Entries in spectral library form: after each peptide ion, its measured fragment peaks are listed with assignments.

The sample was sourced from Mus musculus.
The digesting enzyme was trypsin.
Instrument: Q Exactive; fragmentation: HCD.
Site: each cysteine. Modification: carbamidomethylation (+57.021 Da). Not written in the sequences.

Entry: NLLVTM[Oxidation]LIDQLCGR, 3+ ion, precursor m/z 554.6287
115.075 9
120.080 29
121.101 7
123.080 41
129.101 7
136.075 12
137.056 8
139.075 21
148.059 24
153.054 10
155.117 7
158.092 7 y(1)-NH3
169.086 22
171.076 12
175.118 11 y(1)
183.112 11
195.098 7
200.138 69 a(2)
219.079 12
227.176 9 LL internal
228.133 38 b(2)
232.139 12 y(2)
237.146 31
244.091 9 DQ internal
249.090 7 TM[Oxidation] internal
267.118 8
341.217 34 b(3)
362.172 22 TM[Oxidation]L internal
392.170 42 y(3)
501.231 36
505.256 28 y(4)
533.284 11
633.312 45 y(5)
673.392 8
680.350 36
688.366 7 b(6)
748.336 100 y(6)
861.425 38 y(7)
951.502 26
974.503 25 y(8)
Confidence: 99%

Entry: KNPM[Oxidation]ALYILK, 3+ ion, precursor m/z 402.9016
84.044 7
84.081 30 immonium K-NH3
86.097 100 immonium L/I
110.071 13
116.071 11
120.081 51
123.080 7
129.102 35 y(1)-H2O
130.086 20 y(1)-NH3
136.075 16 immonium Y
139.075 8
143.117 9
147.112 26 y(1)
169.085 15
169.133 15
175.118 23
177.101 23
183.114 11
185.164 12
187.143 9 y(3)^2
197.128 9
198.123 10
199.180 7
226.118 6 b(2)-NH3
227.126 6
233.164 12
249.159 8
260.196 14 y(2)
262.140 6
277.154 8
300.178 25
375.223 6
428.261 7
502.296 14
536.344 10 y(4)
543.321 6
558.269 9 b(5)
593.340 9
599.347 24
690.390 7
Confidence: 99%

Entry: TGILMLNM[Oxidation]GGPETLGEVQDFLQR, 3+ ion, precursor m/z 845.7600
175.118 22 y(1)
187.070 10 GE internal
187.143 9 TL-CO internal
198.087 16
201.122 9
215.138 11 TL internal
227.102 15 PE internal
228.134 10 LN internal
272.158 36 b(3)
297.155 13
303.176 14 y(2)
310.139 12
385.244 12 b(4)
416.259 14 y(3)
516.284 15 b(5)
563.328 36 y(4)
609.325 8
629.366 11 b(6)
678.354 35 y(5)
726.391 9 b(7)-NH3
789.382 14 y(6)-NH3
805.377 12
806.410 72 y(6)
808.406 7
839.880 10
890.435 9 b(8)
905.475 44 y(7)
907.462 8
951.492 11
964.533 8
1004.493 10 b(10)
1034.525 19 y(8)
1074.527 10 y(9)-NH3
1091.544 100 y(9)
1178.619 10
1204.633 16 y(10)
1205.618 14
1231.592 8
1305.679 12 y(11)
1313.611 9 b(13)-H2O
Confidence: 99%

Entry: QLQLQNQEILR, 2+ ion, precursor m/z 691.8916
101.071 45 a(1)
102.055 16 immonium E
110.071 26
120.081 31
129.102 51
136.075 35
147.112 20
169.133 17
175.118 100 y(1)
180.101 28
196.144 23
197.128 54
214.154 44 a(2)
215.139 20
224.138 30 b(2)-H2O
225.123 32 b(2)-NH3
242.148 31 b(2)
288.202 21 y(2)
352.196 16 b(3)-H2O
353.180 71 b(3)-NH3
370.206 19 b(3)
514.297 46
551.149 17
581.754 15
599.343 20
613.365 33
614.366 36
658.383 20 y(5)
682.883 41 parent-H2O^2
724.389 18
725.401 22
742.406 27
743.407 28
772.429 58 y(6)
774.409 18
883.469 24 y(7)-NH3
900.483 62 y(7)
1013.571 69 y(8)
1124.589 19 y(9)-NH3
1141.627 64 y(9)
Confidence: 99%